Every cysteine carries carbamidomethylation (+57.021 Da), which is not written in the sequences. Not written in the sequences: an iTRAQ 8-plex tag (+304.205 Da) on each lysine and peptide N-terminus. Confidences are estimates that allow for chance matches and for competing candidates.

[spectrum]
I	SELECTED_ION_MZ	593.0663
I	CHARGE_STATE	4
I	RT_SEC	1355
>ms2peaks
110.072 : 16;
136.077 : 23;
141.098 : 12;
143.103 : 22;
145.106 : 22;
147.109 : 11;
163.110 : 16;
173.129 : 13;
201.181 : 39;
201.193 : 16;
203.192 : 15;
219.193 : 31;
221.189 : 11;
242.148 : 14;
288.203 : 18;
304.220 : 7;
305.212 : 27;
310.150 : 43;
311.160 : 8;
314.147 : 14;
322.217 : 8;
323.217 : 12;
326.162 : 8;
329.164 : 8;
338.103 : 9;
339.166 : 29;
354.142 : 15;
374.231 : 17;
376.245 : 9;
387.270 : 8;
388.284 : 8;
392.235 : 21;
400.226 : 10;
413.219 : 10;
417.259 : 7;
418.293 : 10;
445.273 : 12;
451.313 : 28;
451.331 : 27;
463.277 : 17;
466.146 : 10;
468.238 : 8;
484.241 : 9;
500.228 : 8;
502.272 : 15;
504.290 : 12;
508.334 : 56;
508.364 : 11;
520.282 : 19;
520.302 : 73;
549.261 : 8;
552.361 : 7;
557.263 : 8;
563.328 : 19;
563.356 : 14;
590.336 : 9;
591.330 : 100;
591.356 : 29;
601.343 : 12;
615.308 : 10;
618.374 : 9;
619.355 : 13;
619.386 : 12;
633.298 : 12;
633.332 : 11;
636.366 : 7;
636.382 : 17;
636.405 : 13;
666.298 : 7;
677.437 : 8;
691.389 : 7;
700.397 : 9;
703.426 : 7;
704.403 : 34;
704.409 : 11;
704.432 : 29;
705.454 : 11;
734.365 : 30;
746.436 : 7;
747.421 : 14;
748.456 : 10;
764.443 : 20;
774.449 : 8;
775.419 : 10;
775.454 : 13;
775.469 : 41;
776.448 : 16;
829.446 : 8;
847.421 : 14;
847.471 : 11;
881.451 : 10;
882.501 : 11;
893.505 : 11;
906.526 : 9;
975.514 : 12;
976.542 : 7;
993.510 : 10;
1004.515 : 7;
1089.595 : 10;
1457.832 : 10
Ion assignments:
451.313	y1
508.334	y2
636.405	y3
764.443	y4
893.505	y5
392.235	b1
463.277	b2
520.302	b3
591.330	b4
704.432	b5
775.454	b6
993.510	b8
619.355	y3-NH3
746.436	y4-H2O
747.421	y4-NH3
1004.515	y6-NH3
502.272	y6-H2O(2+)
881.451	y13-NH3(2+)
445.273	b2-H2O
975.514	b8-H2O
242.148	int GAL
305.212	cleaved tag
Peptide: SAGALAMSLQNQEQQGK
Estimated probability: 99%
PTMs: only the fixed ones
Theoretical neutral mass: 2368.2630 Da
Precursor mass error: -11.3 ppm
Organism: Arachis hypogaea
Neutral mass: 2368.236 Da
Order taken from the database: M7-S8, L9-Q12

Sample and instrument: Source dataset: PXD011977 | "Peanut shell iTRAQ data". Biological source: Arachis hypogaea. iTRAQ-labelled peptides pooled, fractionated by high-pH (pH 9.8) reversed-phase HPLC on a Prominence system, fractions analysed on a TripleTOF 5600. Sample details: run type: fraction series; material: shell; extract: high-pH reversed-phase peptide fraction; itraq channels: mixed treatment conditions. The digest was prepared with trypsin. The experiment used TripleTOF 5600 as its mass spectrometer.